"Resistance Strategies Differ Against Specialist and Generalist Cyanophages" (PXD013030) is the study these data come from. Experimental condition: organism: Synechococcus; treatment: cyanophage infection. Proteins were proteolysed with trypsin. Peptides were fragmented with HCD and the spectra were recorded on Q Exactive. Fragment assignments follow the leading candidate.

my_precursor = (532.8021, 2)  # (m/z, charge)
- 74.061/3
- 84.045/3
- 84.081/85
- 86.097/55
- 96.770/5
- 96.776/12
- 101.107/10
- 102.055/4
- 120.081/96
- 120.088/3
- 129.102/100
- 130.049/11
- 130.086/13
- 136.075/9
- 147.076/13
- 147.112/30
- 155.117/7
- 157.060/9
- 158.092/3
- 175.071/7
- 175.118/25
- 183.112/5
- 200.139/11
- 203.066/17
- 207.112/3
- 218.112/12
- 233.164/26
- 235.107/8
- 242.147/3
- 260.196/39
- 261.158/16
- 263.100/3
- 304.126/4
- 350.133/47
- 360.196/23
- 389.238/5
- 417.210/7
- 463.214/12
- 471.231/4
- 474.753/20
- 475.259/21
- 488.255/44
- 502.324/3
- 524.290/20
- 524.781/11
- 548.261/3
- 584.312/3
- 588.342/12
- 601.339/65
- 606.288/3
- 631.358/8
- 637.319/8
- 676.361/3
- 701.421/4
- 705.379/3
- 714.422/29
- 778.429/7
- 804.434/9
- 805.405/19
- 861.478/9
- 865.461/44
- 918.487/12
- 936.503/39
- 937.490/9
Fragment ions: 84.045: immonium E-H2O, 84.081: immonium K-NH3, 86.097: immonium L/I, 101.107: a1, 102.055: immonium E, 120.081: immonium F, 129.102: y1-H2O, 130.086: y1-NH3, 147.112: y1, 183.112: b2-NH3, 200.139: b2, 260.196: y2, 389.238: y3, 417.210: b4-NH3, 502.324: y4, 524.290: prec-NH3(2+), 631.358: y5, 676.361: b6, 778.429: y6, 805.405: b7, 865.461: y7, 918.487: b8, 936.503: y8
Interpretation: KASFEIELK 99%
Mods: none
Mass error: -1.6 ppm
Intensity explained: 53%
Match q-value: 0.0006
Stretches of unproven order: none
Probably co-isolated: SDFLLQGQR/2 at m/z 532.28, with 175.118: y1, 203.066: b2, 350.133: b3, 360.196: y3, 463.214: b4, 488.255: y4, 601.339: y5, 714.422: y6